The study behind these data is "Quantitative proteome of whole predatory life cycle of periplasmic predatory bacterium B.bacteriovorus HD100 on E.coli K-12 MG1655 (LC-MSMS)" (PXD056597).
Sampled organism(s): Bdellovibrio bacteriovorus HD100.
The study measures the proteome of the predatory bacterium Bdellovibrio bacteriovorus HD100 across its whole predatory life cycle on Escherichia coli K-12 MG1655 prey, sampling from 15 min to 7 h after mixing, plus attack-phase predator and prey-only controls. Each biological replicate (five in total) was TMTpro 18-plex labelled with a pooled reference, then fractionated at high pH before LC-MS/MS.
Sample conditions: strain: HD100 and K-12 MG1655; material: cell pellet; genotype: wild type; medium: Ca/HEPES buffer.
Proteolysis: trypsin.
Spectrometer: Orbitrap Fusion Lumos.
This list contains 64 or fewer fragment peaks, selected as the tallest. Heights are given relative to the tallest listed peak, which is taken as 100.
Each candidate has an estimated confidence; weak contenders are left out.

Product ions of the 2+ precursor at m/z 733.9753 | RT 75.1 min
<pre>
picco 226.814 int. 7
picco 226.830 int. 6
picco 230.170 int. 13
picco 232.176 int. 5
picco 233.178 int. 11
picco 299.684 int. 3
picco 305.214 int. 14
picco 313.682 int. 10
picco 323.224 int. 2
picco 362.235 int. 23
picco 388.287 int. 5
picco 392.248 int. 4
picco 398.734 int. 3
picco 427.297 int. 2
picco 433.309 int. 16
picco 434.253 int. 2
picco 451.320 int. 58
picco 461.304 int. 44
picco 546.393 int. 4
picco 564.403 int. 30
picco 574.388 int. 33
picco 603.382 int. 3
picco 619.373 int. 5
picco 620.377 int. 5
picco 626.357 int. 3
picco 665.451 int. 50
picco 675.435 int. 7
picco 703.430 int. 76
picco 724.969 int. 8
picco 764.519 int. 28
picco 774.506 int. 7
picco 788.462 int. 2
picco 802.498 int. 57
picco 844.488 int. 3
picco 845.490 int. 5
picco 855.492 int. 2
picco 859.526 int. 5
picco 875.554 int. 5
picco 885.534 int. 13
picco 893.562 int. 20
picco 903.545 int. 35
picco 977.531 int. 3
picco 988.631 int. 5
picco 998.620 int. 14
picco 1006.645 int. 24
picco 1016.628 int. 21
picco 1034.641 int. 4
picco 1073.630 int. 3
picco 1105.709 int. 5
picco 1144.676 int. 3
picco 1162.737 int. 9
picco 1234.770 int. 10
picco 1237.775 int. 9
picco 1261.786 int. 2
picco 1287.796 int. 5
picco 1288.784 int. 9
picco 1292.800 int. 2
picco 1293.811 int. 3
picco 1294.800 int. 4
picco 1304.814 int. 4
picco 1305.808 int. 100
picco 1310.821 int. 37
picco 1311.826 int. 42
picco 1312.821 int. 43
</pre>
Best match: [TMTpro]-GVLEVTLK[TMTpro]
Est. probability: 99%
Molecular formula: C55[13C]14H121N11[15N]4O18; Theoretical neutral mass: 1465.9365 Da; Precursor mass error: -0.3 ppm; Intensity explained: 60%; Bonds covered: 7 of 7; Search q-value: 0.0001; From protein: Endonuclease/exonuclease/phosphatase domain-containing protein (Bd2360, Q6MKM8); Protein positions: 201-208; Neutral mass: 1465.936 Da
Peaks accounted for: intact tag at 305.21; b1 at 362.24; a2 at 433.31; y1 at 451.32; b2 at 461.30; a3 at 546.39; y2 at 564.40; b3 at 574.39; y3 at 665.45; a4 at 675.44; b4 at 703.43; prec-H2O 2+ at 724.97; y4 at 764.52; a5 at 774.51; b5 at 802.50; y5-H2O at 875.55; b6-H2O at 885.53; y5 at 893.56; b6 at 903.55; y6-H2O at 988.63; b7-H2O at 998.62; y6 at 1006.65; b7 at 1016.63; y7 at 1105.71